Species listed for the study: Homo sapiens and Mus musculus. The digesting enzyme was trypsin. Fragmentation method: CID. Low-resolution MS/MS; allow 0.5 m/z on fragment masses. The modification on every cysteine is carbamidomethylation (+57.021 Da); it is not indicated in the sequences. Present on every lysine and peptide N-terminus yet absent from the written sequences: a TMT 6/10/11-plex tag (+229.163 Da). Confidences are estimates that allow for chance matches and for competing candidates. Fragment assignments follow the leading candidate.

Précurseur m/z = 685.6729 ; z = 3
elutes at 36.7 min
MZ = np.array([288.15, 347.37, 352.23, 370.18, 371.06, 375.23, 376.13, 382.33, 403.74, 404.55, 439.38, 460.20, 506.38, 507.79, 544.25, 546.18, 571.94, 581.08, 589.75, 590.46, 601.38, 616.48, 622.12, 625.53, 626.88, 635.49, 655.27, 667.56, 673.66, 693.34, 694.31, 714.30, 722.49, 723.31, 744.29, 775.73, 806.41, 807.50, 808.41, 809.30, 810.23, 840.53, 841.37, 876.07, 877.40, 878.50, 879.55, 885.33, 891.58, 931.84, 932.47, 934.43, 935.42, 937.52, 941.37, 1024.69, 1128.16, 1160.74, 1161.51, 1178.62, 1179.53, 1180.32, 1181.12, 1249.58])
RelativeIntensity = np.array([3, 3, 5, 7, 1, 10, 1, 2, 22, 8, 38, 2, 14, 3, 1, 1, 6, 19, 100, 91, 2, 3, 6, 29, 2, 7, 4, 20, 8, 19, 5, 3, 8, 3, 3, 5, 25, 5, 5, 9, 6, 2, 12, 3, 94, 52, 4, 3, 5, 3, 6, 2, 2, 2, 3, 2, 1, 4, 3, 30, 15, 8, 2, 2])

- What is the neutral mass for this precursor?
  2053.997 Da, calculated as (m/z − 1.00728) × 3.

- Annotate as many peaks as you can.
  y2 +LR = 288.15 | y3 +S = 375.23 | y4 +M = 506.38 | y5 +E = 635.49 | y6 +S = 722.49 | y7 +S = 809.30 | y8 +Q = 937.52 | y11 +PGS = 1178.62 | y11++ = 589.75 | y12 +A = 1249.58 | y12++ = 625.53 | b4 = 622.12 | b5 +A = 693.34 | b6 +L = 806.41 | b6++ = 403.74 | b7 +A = 877.40 | b7++ = 439.38 | b12++ = 667.56 | b15++ +SEM = 841.37 | y11-H2O++ or y11-NH3++ = 581.08 | y3 iso1 = 376.13 | b5 iso1 = 694.31 | y6 iso1 = 723.31 | b6 iso1 = 807.50 | y7 iso1 = 810.23 | b7 iso1 = 878.50 | y11 iso1 = 1179.53

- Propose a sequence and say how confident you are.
  * GGDYALAPGSQSSEMSLR (confident, 99%)